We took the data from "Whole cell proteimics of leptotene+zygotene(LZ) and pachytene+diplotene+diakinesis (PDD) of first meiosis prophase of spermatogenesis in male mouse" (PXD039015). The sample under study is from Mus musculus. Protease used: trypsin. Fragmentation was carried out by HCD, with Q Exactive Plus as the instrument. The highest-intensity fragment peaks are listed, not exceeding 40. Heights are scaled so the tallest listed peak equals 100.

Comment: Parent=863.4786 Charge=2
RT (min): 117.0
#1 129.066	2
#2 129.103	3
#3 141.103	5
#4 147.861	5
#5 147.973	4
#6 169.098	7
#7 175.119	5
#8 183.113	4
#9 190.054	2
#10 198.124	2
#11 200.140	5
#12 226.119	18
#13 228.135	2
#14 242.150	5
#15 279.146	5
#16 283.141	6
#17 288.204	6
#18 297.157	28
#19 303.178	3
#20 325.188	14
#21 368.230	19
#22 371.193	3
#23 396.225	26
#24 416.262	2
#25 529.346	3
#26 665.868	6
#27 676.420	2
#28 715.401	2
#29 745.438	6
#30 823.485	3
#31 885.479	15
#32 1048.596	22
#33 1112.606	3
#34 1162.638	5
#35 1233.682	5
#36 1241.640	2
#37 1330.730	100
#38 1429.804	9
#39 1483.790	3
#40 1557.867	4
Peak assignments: {"y1": 175.119, "y2": 303.178, "y3": 416.262, "y4": 529.346, "y5": 676.420, "y6": 823.485, "y8": 1048.596, "y9": 1162.638, "y10": 1233.682, "y11": 1330.730, "y11++": 665.868, "y12": 1429.804, "y12++": 715.401, "y13": 1557.867, "b2": 169.098, "b3": 297.157, "b4": 396.225, "b3-H2O": 279.146, "a2": 141.103, "a4": 368.230, "internal PQ-CO": 198.124, "internal QV-CO": 200.140, "internal PQ": 226.119, "internal QV": 228.135, "internal IQ": 242.150, "internal PAN": 283.141, "internal PQV": 325.188}
Top candidate: APQVPANPQFFLIQR 99%
Modified residues: none; Molecular formula: C81H124N22O20; Error: +3.7 ppm; Intensity explained: 84%; Backbone bonds with an ion: 12 of 14; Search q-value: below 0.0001